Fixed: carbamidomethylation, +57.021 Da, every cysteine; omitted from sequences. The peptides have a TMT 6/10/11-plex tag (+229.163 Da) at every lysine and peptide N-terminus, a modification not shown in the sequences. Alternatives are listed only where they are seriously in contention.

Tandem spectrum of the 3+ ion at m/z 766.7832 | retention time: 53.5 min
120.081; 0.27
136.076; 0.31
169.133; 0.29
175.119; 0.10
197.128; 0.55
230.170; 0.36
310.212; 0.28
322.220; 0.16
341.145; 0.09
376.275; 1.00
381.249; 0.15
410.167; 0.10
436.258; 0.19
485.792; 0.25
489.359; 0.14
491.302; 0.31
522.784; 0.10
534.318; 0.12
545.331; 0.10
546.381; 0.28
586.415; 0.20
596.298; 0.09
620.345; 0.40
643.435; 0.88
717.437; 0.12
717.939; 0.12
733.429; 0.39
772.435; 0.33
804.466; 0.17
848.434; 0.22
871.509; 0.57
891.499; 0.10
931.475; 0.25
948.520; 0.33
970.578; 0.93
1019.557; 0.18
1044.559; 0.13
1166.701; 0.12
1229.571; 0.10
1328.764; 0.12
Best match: GVLSGEVVPVIAGSALEN[+0.9840]K (prob. 99%)
Mods: deamidation on N18 | Chemical formula: C97[13C]8H178N22[15N]2O32 | Calculated mass: 2297.3248 Da | Precursor mass error: +1.3 ppm | Intensity explained: 60% | Backbone bonds with an ion: 12 of 18 | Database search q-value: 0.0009 | Species: Oceanidesulfovibrio marinus
Peak assignments:
376.275  y1+
970.578  b8+
871.509  b7+
197.128  internal VP
620.345  y3+
733.429  y4+
230.170  cleaved tag
948.520  y7+
772.435  b6+
491.302  y2+
169.133  internal VP-CO
310.212  internal PVI
1019.557  y8+
804.466  y5+
381.249  internal PVIA
1166.701  b10+
1328.764  y11+
891.499  y6+

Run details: The sample material stems from Oceanidesulfovibrio marinus. Sample conditions: run type: fraction series; strain: CS1; material: cells. Peptides were produced with trypsin as the protease. The fragmentation method was HCD, and the measurements were made on Q Exactive Plus.